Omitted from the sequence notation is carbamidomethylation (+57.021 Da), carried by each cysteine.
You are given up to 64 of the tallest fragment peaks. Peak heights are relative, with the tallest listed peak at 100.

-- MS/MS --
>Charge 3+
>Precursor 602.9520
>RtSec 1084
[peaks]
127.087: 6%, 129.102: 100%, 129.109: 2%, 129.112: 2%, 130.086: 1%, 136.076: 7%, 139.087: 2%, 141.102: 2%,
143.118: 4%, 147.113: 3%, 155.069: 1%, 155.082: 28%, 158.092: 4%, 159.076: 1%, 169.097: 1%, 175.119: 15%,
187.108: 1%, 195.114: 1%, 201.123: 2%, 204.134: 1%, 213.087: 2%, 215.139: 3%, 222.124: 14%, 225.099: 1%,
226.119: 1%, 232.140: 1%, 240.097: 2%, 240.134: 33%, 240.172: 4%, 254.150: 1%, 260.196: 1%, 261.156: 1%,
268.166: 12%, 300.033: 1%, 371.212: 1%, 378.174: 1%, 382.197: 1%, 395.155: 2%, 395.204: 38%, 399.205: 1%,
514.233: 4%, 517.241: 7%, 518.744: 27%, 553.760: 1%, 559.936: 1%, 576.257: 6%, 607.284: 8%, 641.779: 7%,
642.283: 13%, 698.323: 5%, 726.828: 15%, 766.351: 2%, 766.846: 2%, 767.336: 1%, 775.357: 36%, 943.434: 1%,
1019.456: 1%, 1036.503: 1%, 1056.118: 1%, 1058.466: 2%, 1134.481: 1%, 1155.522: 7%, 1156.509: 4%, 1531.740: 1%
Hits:
1. EKPGIMDGSERPDYGR, secure
Modified residues: none | Explained intensity: 60% | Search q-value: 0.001 | Observed mass: 1805.834 Da
Labelled peaks: PG-CO internal at 127.087 | R immonium at 129.112 | Y immonium at 136.076 | PG internal at 155.082 | y1-NH3 at 158.092 | b3-H2O++ at 169.097 | y1 at 175.119 | PD internal at 213.087 | y2 at 232.140 | b2-H2O at 240.134 | b5-H2O++ at 254.150 | PGI internal at 268.166 | y3-NH3 at 378.174 | y6++ at 382.197 | y3 at 395.204 | PGIM internal at 399.205 | PGIMD internal at 514.233 | y14+++ at 517.241 | y9++ at 518.744 | y15+++ at 559.936 | y10++ at 576.257 | y5 at 607.284 | y11++ at 641.779 | y12++ at 698.323 | y13++ at 726.828 | y14-H2O++ at 766.351 | y14-NH3++ at 766.846 | y14++ at 775.357 | y9-NH3 at 1019.456 | y10-NH3 at 1134.481

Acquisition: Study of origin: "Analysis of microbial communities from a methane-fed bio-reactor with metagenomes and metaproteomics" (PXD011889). Experimental condition: organism: bioreactor microbial community (Methylocystis, Pseudoxanthomonas, Meiothermus); treatment: methane with selenate as electron acceptor. Protein cleavage by trypsin. Instrument: Q Exactive Plus; fragmentation: HCD.